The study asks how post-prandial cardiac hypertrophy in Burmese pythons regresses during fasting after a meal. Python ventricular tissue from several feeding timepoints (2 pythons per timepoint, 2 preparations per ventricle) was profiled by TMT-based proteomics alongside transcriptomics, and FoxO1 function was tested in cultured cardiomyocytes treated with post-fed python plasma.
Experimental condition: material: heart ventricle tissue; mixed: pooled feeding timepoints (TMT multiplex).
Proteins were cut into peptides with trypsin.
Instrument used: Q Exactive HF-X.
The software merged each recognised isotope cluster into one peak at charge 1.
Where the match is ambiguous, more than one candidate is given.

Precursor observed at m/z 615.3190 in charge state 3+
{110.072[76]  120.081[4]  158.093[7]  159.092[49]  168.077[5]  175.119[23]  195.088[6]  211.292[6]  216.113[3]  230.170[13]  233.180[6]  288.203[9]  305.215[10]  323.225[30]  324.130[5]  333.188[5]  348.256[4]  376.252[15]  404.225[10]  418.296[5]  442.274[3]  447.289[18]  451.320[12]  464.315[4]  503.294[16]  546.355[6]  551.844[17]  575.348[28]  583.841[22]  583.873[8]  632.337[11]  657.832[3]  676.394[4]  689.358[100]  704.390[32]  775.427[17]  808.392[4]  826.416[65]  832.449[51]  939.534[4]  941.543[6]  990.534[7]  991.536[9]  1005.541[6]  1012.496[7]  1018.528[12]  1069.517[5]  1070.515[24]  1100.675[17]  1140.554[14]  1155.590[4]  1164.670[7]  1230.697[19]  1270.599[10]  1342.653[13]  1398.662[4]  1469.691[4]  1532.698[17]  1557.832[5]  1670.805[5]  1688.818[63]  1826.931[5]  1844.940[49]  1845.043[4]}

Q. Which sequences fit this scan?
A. [+304.2071]-AAQEAGWHGEVAGTR
Conf.: 99%

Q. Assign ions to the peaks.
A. 110.072 -> imm(H), 158.093 -> y(1)-NH3, 159.092 -> imm(W), 175.119 -> y(1), 195.088 -> HG internal, 305.215 -> intact tag, 324.130 -> HGE internal, 333.188 -> y(3), 348.256 -> a(1), 376.252 -> b(1), 404.225 -> y(4), 447.289 -> b(2), 503.294 -> y(5), 575.348 -> b(3), 632.337 -> y(6), 676.394 -> a(4), 689.358 -> y(7), 704.390 -> b(4), 775.427 -> b(5), 826.416 -> y(8), 832.449 -> b(6), 990.534 -> a(7), 1012.496 -> y(9), 1018.528 -> b(7), 1069.517 -> y(10), 1140.554 -> y(11), 1155.590 -> b(8)